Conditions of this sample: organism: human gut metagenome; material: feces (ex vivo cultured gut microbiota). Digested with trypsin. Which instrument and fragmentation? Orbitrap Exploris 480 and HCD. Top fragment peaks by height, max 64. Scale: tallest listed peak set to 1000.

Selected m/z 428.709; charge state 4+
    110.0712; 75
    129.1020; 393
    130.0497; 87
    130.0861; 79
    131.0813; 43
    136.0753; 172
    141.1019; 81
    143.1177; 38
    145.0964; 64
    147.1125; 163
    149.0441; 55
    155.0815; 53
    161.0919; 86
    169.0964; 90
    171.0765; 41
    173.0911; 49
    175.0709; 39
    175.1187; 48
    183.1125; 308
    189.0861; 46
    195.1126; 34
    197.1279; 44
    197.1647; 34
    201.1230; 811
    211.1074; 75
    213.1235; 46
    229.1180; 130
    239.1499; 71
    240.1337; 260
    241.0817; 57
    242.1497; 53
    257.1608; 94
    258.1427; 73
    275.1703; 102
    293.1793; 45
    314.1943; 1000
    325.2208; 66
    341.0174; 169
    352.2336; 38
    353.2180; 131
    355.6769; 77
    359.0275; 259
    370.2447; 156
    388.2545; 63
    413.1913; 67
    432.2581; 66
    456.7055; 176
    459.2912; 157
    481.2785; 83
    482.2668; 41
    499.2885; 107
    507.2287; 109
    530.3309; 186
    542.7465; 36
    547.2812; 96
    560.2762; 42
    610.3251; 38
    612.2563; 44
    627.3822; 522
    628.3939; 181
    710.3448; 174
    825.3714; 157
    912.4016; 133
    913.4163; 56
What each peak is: {"147.11": "y1 +K", "432.26": "y3 +RE", "547.28": "y4 +D", "710.34": "y5 +Y", "355.68": "y5^2", "825.37": "y6 +D", "413.19": "y6^2", "912.40": "y7 +S", "456.71": "y7^2", "507.23": "y8^2 +T", "542.75": "y9^2 +A", "257.16": "b2 +KQ", "370.24": "b3 +I", "499.29": "b4 +E", "129.10": "y1-18", "130.09": "y1-17", "258.14": "y2-18", "239.15": "b2-18", "240.13": "b2-17", "352.23": "b3-18", "353.22": "b3-17", "481.28": "b4-18", "610.33": "b5-18", "136.08": "imm Y"}
ID: KQIEEATSDYDREK
Confidence: confident
Modifications: none
Elemental formula: C71H114N20O29
Share of listed intensity explained: 35%
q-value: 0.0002